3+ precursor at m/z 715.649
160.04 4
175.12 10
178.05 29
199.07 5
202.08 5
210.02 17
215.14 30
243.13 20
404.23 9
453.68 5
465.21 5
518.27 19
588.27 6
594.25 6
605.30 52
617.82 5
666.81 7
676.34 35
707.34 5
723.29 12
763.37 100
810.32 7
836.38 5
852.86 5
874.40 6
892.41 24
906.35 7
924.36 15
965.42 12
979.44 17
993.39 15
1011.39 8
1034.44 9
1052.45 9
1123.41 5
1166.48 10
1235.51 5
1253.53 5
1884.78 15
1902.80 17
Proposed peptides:
- LEPTHEEESNSESASNSAAR (0.99)
Modified residues: none
Formula: C84H133N27O39
Calculated monoisotopic mass: 2143.9254 Da
Backbone bonds with an ion: 14 of 19
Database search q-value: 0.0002
Neutral mass: 2143.925 Da
Order not fixed by the main ion series: L1-E2, P3-T4, H5-E6, S17-A19
Matched peaks: 763.37 -> y8+, 605.30 -> y6+, 676.34 -> y7+, 215.14 -> a2+, 892.41 -> y9+, 243.13 -> b2+, 518.27 -> y5+, 1902.80 -> y18+, 979.44 -> y10+, 1884.78 -> y18-H2O+, 965.42 -> b8+, 723.29 -> int. PTHEEE, 175.12 -> y1+, 1166.48 -> b10+, 1034.44 -> b9-H2O+, 1052.45 -> b9+, 404.23 -> y4+, 906.35 -> b17-NH3++, 588.27 -> y6-NH3+, 594.25 -> int. PTHEE, 874.40 -> y9-H2O+, 1235.51 -> b11-H2O+, 465.21 -> int. EPTH, 202.08 -> int. SN, 852.86 -> y16++, 707.34 -> b6+, 1253.53 -> b11+, 836.38 -> b7+

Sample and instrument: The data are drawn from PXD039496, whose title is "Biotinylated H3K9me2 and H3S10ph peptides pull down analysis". The sample is from Mus musculus. The sample: strain: EGFP-SSC cell line; material: spermatogonial stem cell lysate; time: 48 h differentiation co-culture; extract: biotin-streptavidin peptide pull-down, on-bead digest. The proteins were cleaved with trypsin. The spectra were recorded on Orbitrap Fusion Lumos. These are deconvoluted peaks, so an ion of higher charge, the precursor included, can appear at its 1+ m/z.